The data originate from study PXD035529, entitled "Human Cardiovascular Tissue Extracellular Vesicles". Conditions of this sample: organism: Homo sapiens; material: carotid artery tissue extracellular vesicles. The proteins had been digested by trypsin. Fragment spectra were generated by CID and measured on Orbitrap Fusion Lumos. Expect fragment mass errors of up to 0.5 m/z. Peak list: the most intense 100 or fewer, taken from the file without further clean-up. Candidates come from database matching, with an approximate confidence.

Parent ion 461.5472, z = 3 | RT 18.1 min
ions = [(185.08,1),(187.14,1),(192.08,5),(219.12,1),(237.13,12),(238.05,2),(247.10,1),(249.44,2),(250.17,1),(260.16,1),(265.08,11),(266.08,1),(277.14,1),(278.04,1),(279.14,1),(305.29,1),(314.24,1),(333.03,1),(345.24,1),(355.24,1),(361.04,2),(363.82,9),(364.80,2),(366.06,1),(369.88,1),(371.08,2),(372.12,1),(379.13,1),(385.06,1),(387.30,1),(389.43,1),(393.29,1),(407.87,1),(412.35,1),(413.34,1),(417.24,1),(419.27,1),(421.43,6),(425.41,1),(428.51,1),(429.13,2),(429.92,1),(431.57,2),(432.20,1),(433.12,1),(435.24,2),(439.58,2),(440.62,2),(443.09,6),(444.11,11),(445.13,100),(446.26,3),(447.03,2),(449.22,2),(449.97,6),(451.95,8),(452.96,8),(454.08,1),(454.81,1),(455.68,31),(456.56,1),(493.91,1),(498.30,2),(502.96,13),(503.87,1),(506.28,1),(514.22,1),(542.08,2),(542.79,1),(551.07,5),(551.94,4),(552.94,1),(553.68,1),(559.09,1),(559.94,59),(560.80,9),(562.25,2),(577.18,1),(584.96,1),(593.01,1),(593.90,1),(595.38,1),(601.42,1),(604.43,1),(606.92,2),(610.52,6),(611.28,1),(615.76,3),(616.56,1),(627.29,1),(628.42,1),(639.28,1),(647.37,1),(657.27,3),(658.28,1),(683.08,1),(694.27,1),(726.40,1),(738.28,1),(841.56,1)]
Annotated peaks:
y6^2	363.82
y7^2 +D	421.43
y9^2 +NY	559.94
b2 +M(+31.99)T	265.08
b5 +NYD	657.27
b7^2 +VE	443.09
a2	237.13
y8^2 or b8-H2O^2	502.96
p-H2O^3	455.68
b5 M+1	658.28
Best candidate: M(+31.99)TNYDVEHTIK
Confidence: 90%
PTMs: dioxidation on M1
Chemical formula: C58H91N15O22S
Monoisotopic mass: 1381.6184 Da
Intensity explained: 37%
Protein: Annexin A6 (ANXA6, P08133)
Residues: 569-579
Order not fixed by the main ion series: M1-T2, N3-Y4, V6-E7, H8-K11